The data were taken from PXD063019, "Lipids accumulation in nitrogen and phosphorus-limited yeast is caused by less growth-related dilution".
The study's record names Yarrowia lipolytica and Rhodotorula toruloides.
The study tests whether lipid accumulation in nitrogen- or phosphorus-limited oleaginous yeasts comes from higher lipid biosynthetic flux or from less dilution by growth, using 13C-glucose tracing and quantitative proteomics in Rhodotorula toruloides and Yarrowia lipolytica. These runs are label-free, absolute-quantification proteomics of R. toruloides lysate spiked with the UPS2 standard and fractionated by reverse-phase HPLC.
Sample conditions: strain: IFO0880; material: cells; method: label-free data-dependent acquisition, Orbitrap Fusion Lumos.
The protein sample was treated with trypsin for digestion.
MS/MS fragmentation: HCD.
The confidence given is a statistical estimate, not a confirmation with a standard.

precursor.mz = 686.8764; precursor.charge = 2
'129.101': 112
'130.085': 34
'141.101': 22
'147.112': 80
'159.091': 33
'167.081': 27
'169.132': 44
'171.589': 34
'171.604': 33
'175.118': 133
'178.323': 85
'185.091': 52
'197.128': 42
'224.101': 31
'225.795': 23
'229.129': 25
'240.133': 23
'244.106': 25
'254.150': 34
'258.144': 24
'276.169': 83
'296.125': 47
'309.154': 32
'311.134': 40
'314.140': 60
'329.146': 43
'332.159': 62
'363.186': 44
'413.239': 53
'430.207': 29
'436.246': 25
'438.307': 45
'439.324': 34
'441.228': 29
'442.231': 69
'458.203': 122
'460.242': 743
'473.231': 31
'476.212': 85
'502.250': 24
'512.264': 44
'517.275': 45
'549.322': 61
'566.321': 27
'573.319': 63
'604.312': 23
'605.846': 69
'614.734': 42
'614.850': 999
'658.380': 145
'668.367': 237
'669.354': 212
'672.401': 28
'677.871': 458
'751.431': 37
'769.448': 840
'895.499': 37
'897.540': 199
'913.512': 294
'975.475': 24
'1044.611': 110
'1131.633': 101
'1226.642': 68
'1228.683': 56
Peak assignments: 147.11 is y1, 363.19 is y3, 460.24 is y4, 573.32 is y5, 672.40 is y6, 769.45 is y7, 897.54 is y8, 1044.61 is y9, 1131.63 is y10, 566.32 is y10^2, 1228.68 is y11, 614.85 is y11^2, 329.15 is b4, 476.21 is b5, 604.31 is b6, 913.51 is b9, 1226.64 is b12, 129.10 is y1-18, 130.09 is y1-17, 258.14 is y2-18, 442.23 is y4-18, 751.43 is y7-18, 605.85 is y11-18^2, 224.10 is b3-18, 311.13 is b4-18, 458.20 is b5-18, 895.50 is b9-18, 677.87 is p-18^2, 167.08 is internal SP-18, 169.13 is internal PV-28, 185.09 is internal SP, 197.13 is internal PV, 276.17 is internal FK, 332.16 is internal PSF, 438.31 is internal KPVI
Proposed sequence: GSPSFKPVIPSEK, 99%
Mods: none | Precursor mass error: -1.1 ppm | Bonds covered: 10 of 12 | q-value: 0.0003 | Observed mass: 1371.738 Da